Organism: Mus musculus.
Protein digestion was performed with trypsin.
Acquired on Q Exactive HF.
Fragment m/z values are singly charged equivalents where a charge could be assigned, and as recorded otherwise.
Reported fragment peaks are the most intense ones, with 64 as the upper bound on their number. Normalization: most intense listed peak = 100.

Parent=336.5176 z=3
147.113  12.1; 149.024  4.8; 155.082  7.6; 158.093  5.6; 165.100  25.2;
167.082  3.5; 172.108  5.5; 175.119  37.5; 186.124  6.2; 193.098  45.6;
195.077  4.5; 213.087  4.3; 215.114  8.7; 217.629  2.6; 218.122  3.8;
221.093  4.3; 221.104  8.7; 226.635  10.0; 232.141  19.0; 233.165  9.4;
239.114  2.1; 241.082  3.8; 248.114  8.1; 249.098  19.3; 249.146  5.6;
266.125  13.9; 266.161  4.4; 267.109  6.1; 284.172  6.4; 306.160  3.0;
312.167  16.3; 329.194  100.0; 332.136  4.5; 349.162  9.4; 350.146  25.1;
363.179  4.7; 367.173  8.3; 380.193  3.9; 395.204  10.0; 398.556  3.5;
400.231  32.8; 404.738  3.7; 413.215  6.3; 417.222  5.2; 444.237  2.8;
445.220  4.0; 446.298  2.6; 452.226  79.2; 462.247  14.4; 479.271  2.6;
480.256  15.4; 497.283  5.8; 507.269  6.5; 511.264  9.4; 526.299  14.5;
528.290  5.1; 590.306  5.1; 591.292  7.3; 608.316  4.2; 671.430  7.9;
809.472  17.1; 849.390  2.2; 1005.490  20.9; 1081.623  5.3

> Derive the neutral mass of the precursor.
1006.531 Da = 3 × (m/z − 1.00728).

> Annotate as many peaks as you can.
329.194 y3, 175.119 y1, 400.231 y4, 165.100 y3^2+, 350.146 b3-NH3, 249.098 b2-NH3, 232.141 y2, 312.167 y3-NH3, 480.256 b4, 462.247 b4-H2O, 266.125 b2, 349.162 b3-H2O, 511.264 y5-NH3, 215.114 y2-NH3, 221.104 int. HT-H2O, 367.173 b3, 248.114 b2-H2O, 155.082 int. PG, 591.292 b5-NH3, 158.093 y1-NH3, 417.222 b8^2+, 528.290 y5, 590.306 b5-H2O, 608.316 b5, 380.193 b7-NH3^2+, 239.114 int. HT

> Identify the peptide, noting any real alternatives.
QHTLQAPGR (confident, 99%)

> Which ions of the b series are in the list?
b2, b3, b4, b5 and b8.

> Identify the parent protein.
Heat shock 70 kDa protein 14 (Hspa14, Q99M31), residues 427 to 435.

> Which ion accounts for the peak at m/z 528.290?
That's y5 at m/z 528.290, in other words the last 5 residues (QAPGR), charge 1+.